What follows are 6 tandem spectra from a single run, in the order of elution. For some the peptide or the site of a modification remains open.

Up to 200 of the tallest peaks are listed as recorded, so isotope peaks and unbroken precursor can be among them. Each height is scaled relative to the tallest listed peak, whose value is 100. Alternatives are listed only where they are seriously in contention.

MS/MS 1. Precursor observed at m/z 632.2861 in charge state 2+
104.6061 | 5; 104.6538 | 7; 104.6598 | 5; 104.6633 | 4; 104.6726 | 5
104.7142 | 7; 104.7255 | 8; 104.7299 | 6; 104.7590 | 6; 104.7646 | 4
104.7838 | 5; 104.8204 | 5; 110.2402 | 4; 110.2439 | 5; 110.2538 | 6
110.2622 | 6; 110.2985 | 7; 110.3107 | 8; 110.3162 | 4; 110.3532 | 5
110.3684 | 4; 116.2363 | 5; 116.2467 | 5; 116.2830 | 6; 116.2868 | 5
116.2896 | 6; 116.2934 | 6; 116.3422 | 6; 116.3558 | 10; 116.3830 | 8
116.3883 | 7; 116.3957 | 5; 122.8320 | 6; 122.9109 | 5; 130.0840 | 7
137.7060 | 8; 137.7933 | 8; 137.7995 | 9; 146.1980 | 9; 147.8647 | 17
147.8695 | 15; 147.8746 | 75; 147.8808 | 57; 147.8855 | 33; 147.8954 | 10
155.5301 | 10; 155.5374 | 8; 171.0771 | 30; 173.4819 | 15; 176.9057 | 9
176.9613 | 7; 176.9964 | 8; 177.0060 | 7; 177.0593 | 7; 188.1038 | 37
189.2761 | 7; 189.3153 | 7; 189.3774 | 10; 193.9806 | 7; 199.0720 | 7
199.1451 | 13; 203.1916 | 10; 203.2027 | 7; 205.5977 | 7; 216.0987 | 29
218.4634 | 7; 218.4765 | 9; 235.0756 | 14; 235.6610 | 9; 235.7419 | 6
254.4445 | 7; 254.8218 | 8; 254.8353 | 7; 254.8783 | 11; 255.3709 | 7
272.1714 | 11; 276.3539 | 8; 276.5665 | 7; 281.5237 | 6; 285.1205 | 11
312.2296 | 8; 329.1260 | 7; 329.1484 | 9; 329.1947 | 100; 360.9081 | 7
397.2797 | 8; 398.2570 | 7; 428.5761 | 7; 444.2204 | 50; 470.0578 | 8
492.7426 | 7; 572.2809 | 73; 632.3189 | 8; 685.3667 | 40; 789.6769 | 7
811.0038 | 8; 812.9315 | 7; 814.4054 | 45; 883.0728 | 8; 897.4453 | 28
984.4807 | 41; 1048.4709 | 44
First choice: NTSM[+15.9949]EIQN[+0.9840]GPR
Confidence: 0.99
Calculated mass: 1262.5561 Da; Mass error: +1.2 ppm; Neutral mass: 1262.558 Da
Peak annotations: 188.1038 is a2, 199.0720 is b2-NH3, 216.0987 is b2, 272.1714 is y2, 285.1205 is b3-H2O, 329.1947 is y3, 444.2204 is y4, 572.2809 is y5, 685.3667 is y6, 814.4054 is y7, 897.4453 is y8-CH4SO, 984.4807 is y9-CH4SO, 1048.4709 is y9

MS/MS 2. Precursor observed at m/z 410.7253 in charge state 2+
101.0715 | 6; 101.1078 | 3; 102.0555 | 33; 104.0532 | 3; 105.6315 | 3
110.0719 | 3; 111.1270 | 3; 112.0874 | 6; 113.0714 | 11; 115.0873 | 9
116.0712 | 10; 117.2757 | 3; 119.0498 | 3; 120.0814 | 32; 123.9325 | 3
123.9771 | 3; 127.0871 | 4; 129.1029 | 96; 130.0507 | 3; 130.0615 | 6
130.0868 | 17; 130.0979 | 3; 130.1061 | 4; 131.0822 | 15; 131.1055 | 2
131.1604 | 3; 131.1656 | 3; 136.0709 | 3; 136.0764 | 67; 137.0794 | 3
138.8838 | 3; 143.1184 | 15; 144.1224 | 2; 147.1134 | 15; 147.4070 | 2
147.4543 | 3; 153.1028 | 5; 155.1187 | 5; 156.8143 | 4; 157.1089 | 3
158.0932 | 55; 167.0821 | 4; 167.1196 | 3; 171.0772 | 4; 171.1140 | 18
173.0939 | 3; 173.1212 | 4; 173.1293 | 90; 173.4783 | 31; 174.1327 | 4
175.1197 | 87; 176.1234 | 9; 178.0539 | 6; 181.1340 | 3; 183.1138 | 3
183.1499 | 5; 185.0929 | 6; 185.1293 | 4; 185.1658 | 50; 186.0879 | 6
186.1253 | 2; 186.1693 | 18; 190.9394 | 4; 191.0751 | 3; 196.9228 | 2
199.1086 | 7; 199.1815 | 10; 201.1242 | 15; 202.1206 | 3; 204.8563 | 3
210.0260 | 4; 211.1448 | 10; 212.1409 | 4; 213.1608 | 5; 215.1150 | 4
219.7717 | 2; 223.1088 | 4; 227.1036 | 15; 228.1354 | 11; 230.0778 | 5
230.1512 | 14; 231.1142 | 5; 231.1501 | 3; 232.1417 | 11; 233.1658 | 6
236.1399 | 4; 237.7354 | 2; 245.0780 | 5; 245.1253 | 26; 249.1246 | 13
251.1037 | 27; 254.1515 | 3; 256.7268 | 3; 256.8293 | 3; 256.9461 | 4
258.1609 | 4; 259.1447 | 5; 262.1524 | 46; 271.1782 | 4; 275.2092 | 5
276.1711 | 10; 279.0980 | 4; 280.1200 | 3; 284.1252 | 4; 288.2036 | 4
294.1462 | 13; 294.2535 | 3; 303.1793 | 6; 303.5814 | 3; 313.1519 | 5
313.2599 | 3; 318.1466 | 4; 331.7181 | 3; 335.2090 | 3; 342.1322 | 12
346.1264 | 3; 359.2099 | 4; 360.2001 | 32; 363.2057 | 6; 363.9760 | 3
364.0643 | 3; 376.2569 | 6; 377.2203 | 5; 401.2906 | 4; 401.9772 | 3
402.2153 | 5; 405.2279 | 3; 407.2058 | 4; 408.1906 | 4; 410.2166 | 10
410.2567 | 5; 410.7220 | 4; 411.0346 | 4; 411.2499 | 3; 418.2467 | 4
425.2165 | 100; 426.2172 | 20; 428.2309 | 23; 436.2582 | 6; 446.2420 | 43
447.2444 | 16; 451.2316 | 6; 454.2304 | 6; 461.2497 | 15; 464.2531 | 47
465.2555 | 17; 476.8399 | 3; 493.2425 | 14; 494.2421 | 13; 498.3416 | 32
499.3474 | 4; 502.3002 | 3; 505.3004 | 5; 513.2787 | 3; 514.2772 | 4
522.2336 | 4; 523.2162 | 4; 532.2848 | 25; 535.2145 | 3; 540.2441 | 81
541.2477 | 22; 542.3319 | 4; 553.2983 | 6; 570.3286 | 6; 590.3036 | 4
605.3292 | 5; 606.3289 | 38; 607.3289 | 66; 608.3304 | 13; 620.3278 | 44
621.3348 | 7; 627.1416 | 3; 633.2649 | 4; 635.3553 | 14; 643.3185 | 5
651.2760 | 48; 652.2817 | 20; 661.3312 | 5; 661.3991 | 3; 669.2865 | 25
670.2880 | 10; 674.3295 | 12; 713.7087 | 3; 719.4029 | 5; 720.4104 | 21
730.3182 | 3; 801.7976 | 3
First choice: TVDETKK
Confidence: 0.90
Calculated mass: 819.4338 Da; Mass error: +2.7 ppm; Neutral mass: 819.436 Da
Peak annotations: 101.1078 is immonium K, 102.0555 is immonium E, 129.1029 is y1-H2O, 130.0868 is y1-NH3, 147.1134 is y1, 173.1293 is a2, 174.1327 is a2 isotope, 183.1138 is b2-H2O, 201.1242 is b2, 275.2092 is y2, 360.2001 is y6++, 376.2569 is y3, 402.2153 is precursor-NH3++, 505.3004 is y4, 620.3278 is y5, 621.3348 is y5 isotope, 719.4029 is y6

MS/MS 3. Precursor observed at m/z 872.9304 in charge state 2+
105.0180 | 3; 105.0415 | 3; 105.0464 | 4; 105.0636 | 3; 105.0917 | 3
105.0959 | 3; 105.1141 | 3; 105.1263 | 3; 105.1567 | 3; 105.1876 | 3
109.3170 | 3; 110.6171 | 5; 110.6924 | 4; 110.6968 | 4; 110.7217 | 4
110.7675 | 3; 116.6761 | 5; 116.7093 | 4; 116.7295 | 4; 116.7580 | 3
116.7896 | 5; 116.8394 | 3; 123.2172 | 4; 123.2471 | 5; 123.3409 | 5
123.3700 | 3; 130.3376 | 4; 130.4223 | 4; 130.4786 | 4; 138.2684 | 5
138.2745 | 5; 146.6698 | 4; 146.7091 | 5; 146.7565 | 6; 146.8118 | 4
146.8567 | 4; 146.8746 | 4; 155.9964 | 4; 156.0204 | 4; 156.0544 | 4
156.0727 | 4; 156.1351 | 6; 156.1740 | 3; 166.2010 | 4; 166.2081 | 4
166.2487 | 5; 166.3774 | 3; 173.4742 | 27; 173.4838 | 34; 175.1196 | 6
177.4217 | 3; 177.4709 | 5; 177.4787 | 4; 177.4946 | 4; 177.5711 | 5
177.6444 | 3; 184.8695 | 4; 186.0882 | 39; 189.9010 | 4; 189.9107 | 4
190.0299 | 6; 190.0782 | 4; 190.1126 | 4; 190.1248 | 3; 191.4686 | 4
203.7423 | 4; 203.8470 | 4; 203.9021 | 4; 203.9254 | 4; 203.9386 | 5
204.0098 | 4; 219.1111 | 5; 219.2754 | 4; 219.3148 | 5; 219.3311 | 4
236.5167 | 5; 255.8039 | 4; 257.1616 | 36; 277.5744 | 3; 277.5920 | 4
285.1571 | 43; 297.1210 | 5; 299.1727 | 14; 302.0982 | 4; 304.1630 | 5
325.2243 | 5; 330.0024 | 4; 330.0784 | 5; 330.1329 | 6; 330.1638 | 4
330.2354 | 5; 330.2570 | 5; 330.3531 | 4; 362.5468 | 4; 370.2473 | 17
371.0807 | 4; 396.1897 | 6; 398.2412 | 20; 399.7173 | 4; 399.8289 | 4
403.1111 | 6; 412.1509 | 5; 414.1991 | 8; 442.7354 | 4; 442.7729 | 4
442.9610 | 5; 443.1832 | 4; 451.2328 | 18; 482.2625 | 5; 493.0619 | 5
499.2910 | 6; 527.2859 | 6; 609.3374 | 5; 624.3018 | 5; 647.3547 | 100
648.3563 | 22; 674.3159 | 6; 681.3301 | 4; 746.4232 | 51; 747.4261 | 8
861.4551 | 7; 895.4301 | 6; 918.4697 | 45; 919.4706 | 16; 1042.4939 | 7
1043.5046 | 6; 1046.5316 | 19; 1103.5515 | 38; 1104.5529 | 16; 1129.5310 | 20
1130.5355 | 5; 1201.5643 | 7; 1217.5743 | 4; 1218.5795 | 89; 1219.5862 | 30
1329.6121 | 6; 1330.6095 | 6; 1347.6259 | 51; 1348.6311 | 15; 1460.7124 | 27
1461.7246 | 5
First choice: GGAVLEN[+0.9840]GQGDVPVFER
Confidence: 0.99
Calculated mass: 1743.8428 Da; Mass error: +2.0 ppm; Neutral mass: 1743.846 Da
Peak annotations: 175.1196 is y1, 186.0882 is b3, 257.1616 is a4, 285.1571 is b4, 302.0982 is internal EN[+0.9840]G, 304.1630 is y2, 370.2473 is a5, 398.2412 is b5, 451.2328 is y3, 499.2910 is a6, 527.2859 is b6, 624.3018 is b7-H2O, 647.3547 is y5, 648.3563 is y5 isotope, 674.3159 is y12++, 681.3301 is b8-H2O, 746.4232 is y6, 747.4261 is y6 isotope, 861.4551 is y7, 918.4697 is y8, 919.4706 is y8 isotope, 1046.5316 is y9, 1103.5515 is y10, 1104.5529 is y10 isotope, 1201.5643 is y11-NH3, 1218.5795 is y11, 1219.5862 is y11 isotope, 1329.6121 is y12-H2O, 1330.6095 is y12-NH3, 1347.6259 is y12, 1348.6311 is y12 isotope, 1460.7124 is y13, 1461.7246 is y13 isotope

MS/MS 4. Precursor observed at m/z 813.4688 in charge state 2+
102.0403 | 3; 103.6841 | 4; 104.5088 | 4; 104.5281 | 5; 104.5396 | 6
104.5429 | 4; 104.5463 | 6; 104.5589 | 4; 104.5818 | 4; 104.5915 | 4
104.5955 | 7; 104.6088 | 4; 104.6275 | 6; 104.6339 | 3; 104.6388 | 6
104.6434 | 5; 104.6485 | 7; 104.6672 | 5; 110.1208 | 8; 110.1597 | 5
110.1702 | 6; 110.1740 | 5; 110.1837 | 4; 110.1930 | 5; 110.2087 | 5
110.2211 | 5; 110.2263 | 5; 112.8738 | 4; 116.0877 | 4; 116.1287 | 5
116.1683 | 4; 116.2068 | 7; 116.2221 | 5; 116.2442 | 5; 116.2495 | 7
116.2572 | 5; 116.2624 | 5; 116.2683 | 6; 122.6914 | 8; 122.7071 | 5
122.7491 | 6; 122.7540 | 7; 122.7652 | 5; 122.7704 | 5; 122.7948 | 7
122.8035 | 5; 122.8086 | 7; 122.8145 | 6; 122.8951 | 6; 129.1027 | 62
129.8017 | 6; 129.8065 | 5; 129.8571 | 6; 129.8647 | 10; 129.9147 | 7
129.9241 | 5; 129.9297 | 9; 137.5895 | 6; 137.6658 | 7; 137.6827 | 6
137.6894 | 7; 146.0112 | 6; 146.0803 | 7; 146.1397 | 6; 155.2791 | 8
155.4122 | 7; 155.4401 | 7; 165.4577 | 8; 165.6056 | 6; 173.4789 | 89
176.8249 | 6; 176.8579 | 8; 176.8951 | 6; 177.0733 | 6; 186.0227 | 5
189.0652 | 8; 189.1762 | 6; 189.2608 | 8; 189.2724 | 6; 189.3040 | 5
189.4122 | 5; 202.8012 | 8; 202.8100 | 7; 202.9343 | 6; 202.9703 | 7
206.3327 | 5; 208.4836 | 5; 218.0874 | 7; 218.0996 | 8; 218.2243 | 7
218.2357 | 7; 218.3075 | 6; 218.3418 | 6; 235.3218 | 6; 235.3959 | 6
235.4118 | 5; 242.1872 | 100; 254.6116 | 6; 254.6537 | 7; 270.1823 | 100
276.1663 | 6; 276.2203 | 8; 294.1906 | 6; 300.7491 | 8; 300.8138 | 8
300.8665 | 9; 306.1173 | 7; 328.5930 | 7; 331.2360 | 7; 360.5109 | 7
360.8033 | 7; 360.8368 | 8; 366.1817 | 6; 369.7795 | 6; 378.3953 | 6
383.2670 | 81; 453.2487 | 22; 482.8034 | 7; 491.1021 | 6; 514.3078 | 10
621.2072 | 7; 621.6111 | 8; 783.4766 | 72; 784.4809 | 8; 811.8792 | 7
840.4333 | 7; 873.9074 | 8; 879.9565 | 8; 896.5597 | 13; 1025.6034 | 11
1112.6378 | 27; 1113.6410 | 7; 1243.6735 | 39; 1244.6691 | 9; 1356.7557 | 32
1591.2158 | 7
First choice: [+57.0215]-VILMSEIPANAVLAK
Confidence: 0.70
Lower-ranked matches: another sequence or form (confidence 0.30)
Neutral mass: 1624.923 Da
Peak annotations: 129.1027 is a1, 242.1872 is a2, 270.1823 is b2, 331.2360 is y3, 383.2670 is b3, 453.2487 is internal PANAV, 514.3078 is b4, 783.4766 is y8, 784.4809 is y8 isotope, 896.5597 is y9, 1025.6034 is y10, 1112.6378 is y11, 1113.6410 is y11 isotope, 1243.6735 is y12, 1244.6691 is y12 isotope, 1356.7557 is y13

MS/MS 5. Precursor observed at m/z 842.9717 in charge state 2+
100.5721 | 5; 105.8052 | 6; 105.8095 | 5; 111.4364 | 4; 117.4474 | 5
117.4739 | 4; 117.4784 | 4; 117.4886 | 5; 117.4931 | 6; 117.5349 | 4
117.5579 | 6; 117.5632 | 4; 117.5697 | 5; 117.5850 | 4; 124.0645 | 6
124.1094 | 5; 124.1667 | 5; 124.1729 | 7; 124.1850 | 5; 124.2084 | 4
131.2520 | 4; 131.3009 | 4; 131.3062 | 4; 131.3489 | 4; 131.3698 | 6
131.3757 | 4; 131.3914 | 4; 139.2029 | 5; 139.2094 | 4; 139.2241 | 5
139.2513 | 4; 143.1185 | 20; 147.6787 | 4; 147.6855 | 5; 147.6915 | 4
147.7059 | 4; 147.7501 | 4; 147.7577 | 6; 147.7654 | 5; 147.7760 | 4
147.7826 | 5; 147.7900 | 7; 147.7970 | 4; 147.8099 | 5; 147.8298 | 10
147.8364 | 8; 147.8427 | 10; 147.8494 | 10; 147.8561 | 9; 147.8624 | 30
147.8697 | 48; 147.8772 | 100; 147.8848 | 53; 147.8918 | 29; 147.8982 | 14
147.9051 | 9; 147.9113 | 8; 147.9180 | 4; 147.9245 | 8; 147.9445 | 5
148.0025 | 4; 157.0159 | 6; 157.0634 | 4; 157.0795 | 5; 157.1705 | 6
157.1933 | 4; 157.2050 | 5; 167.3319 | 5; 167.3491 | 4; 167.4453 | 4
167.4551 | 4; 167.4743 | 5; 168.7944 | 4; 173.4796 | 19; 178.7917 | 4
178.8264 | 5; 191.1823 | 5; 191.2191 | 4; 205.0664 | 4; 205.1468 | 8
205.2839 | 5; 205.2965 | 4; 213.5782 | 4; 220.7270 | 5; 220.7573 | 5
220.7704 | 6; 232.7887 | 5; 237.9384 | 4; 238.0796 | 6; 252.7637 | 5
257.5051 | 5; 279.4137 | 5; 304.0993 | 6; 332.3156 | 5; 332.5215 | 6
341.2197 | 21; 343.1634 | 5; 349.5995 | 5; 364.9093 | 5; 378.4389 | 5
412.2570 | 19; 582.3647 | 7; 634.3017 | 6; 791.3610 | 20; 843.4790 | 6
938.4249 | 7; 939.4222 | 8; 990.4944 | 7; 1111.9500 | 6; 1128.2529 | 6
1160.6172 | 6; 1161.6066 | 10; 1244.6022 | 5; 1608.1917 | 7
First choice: [+57.0215]-IVAAIGLLSGTGAANSGR
Confidence: 0.40
Lower-ranked matches: another sequence or form (confidence 0.60)
Neutral mass: 1683.929 Da
Peak annotations: 143.1185 is a1, 341.2197 is b3, 412.2570 is b4, 582.3647 is b6, 990.4944 is y11, 1160.6172 is y13

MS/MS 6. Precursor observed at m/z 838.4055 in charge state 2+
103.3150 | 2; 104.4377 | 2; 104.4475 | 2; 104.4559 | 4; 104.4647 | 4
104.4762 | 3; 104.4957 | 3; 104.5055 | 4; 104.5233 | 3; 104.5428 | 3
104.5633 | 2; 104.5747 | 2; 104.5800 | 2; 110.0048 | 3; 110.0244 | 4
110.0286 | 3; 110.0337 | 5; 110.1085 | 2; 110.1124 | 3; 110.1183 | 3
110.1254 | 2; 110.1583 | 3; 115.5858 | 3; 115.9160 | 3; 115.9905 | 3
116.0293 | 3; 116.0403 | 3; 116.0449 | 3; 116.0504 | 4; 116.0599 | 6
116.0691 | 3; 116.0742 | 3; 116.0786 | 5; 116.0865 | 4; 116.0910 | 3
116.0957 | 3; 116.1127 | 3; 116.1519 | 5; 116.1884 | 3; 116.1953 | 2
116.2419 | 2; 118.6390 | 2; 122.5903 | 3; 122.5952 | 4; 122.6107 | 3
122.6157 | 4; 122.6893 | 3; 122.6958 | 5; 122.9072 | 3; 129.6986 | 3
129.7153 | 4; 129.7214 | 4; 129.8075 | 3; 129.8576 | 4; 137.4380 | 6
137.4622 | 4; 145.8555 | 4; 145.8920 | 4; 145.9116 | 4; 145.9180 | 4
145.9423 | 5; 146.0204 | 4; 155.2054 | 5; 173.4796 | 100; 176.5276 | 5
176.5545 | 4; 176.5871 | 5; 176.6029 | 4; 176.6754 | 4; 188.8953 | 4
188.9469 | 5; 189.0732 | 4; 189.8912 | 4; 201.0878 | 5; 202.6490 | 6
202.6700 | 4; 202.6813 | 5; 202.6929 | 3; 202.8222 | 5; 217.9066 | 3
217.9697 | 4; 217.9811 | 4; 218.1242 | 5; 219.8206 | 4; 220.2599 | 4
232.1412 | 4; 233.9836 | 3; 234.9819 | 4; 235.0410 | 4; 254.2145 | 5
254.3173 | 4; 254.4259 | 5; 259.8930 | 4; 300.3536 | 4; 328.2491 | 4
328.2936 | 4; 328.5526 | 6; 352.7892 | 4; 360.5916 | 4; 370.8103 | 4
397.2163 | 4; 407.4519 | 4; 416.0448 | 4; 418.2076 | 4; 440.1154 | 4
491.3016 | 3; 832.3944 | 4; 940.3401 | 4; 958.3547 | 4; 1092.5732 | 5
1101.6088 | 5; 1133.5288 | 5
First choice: none found
Neutral mass: 1674.796 Da

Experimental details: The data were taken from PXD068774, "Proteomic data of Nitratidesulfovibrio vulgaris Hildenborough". Taxon: Nitratidesulfovibrio vulgaris str. Hildenborough. The study examines how the sulfonamide antibiotic sulfamethoxazole (SMX) affects the physiology and proteome of the sulfate-reducing bacterium Nitratidesulfovibrio vulgaris Hildenborough, which transforms SMX anaerobically. Triplicate cultures grown on hydrogen plus acetate with sulfate, with or without 100 µM SMX, and SMX cultures grown with lactate and sulfate were harvested in stationary phase for label-free shotgun proteomics. Sample details: strain: Hildenborough DSM 644; material: whole cell pellet; treatment: no sulfamethoxazole; dose: 0 µM; medium: hydrogen, acetate, sulfate; time: day 31, late stationary phase; extract: tryptic digest of crude extract. Proteolysis: trypsin. Mass spectrometer Orbitrap Fusion, fragmentation HCD.